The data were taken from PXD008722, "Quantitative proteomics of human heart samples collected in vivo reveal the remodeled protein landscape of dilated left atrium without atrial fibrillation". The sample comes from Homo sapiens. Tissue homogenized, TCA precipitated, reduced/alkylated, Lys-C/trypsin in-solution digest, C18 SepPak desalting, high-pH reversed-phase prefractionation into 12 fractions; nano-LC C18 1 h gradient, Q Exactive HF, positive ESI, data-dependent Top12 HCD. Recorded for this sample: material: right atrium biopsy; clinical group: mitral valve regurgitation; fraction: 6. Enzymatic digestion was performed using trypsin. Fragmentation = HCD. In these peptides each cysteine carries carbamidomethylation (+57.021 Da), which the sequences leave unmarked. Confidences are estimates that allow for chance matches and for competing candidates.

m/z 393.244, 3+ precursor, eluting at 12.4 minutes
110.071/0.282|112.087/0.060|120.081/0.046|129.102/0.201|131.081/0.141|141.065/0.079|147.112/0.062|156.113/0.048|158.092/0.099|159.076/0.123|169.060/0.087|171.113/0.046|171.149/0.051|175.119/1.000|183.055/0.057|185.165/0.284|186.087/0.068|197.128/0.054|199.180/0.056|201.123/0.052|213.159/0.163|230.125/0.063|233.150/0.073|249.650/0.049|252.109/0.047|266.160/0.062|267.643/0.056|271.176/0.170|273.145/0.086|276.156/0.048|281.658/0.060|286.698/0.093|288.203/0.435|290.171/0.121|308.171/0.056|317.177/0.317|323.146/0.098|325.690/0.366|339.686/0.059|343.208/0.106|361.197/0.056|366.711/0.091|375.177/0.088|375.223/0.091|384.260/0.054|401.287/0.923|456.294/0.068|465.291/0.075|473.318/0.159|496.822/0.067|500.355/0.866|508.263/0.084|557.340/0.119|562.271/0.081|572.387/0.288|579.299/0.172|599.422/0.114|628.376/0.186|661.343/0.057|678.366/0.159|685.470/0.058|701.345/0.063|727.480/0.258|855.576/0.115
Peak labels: 175.119 y1, 288.203 y2, 401.287 y3, 500.355 y4, 599.422 y5, 727.480 y7, 855.576 y8, 496.822 y9^2, 186.087 b2, 323.146 b3, 508.263 b5, 579.299 b6, 678.366 b7, 339.686 b7^2, 271.176 y2-NH3, 384.260 y3-NH3, 169.060 b2-NH3, 562.271 b6-NH3, 661.343 b7-NH3, 158.092 a2, 171.113 int(AV), 185.165 int(VI-CO), 213.159 int(VI), 252.109 int(NH), 266.160 int(HK), 110.071 H immonium, 112.087 R-NH3 immonium
Peptide call: ANHKGAVVILR (prob. 0.99)
Modified residues: none
Elemental formula: C52H92N18O13
Theoretical neutral mass: 1176.7091 Da
Protein: Integrin alpha-7 (ITGA7, Q13683)
Taxon: Homo sapiens